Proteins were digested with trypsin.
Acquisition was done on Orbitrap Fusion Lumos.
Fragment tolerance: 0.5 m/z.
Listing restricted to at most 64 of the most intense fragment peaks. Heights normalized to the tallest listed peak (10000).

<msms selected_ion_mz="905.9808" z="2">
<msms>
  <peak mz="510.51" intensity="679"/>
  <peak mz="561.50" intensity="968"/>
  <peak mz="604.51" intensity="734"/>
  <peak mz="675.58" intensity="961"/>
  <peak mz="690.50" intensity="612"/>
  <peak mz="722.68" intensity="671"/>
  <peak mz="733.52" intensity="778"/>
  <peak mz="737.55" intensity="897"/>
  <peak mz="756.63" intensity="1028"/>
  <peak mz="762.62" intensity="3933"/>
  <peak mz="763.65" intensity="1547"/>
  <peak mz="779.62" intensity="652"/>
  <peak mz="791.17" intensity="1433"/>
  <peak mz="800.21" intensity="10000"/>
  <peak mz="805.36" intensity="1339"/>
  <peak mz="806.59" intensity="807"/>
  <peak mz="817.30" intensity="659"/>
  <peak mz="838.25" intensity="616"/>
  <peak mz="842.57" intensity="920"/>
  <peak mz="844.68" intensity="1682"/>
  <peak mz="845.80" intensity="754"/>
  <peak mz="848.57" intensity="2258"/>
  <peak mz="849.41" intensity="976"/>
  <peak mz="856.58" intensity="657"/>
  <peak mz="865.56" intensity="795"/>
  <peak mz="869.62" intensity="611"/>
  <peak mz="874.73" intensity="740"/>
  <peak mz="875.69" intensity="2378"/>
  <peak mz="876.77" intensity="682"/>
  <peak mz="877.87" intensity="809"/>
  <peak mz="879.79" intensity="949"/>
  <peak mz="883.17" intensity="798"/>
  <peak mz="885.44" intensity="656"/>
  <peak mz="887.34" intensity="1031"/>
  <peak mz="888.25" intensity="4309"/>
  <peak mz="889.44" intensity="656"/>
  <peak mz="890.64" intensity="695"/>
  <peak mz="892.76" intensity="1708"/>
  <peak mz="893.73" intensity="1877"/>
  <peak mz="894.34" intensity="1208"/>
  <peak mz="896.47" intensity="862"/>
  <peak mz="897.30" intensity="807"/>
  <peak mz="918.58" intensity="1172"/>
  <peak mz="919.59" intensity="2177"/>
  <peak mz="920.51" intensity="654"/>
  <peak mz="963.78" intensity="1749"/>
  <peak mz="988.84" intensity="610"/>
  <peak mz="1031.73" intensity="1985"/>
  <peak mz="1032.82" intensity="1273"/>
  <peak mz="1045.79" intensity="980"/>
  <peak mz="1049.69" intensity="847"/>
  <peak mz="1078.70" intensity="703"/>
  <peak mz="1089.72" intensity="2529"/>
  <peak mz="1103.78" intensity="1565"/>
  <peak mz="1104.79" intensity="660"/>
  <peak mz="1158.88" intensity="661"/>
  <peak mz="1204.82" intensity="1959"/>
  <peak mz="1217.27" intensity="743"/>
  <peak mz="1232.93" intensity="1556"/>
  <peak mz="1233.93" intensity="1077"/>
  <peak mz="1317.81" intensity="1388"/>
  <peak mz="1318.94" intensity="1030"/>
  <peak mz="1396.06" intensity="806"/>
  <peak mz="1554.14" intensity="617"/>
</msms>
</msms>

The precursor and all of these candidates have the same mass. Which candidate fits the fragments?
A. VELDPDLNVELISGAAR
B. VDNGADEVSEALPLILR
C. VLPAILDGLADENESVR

C

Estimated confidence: 99%
Fragment annotation: 800.21: y15^2+, 762.62: b8-NH3, 1089.72: y10, 848.57: y7, 919.59: y8, 1204.82: y11, 963.78: b10, 892.76: b9, 763.65: b8-NH3 isotope, 1317.81: y12, 1318.94: y12 isotope, 849.41: y7 isotope, 733.52: y6, 874.73: b9-H2O, 604.51: y5, 1078.70: b11, 722.68: b7, 856.58: y16^2+, 920.51: y8 isotope, 779.62: b8